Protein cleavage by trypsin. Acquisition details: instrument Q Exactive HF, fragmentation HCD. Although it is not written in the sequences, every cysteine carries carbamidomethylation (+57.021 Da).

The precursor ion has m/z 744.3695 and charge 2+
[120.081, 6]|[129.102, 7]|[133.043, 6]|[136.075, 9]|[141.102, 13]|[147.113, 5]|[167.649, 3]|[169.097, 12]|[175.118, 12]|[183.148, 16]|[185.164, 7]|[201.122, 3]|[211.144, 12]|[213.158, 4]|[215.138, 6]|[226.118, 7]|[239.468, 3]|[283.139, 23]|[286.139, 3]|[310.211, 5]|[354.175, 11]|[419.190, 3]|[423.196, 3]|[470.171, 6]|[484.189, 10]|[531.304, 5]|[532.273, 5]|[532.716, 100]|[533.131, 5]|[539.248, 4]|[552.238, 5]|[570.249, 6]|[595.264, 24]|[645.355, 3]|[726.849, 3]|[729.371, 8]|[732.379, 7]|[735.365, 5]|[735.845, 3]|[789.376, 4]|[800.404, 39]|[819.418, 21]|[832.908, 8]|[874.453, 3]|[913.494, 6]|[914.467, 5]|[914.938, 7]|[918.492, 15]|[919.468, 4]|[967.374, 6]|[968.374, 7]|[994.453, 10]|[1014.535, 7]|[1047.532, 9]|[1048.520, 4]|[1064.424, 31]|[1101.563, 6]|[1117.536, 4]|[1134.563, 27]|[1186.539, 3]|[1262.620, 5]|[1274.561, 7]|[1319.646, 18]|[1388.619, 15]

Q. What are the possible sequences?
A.
- AGPSGAEVSSILEDR (probable)

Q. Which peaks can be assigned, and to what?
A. y_1 at 175.12; b_3 at 226.12; y_3 at 419.19; b_6-H2O at 423.20; y_4 at 532.27; b_7-H2O at 552.24; b_7 at 570.25; y_5 at 645.36; y_6 at 732.38; precursor-H2O++ at 735.37; precursor-NH3++ at 735.85; y_7 at 819.42; y_8 at 918.49; y_9 at 1047.53; y_12 at 1262.62

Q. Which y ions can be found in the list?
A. y1, y3, y4, y5, y6, y7, y8, y9 and y12.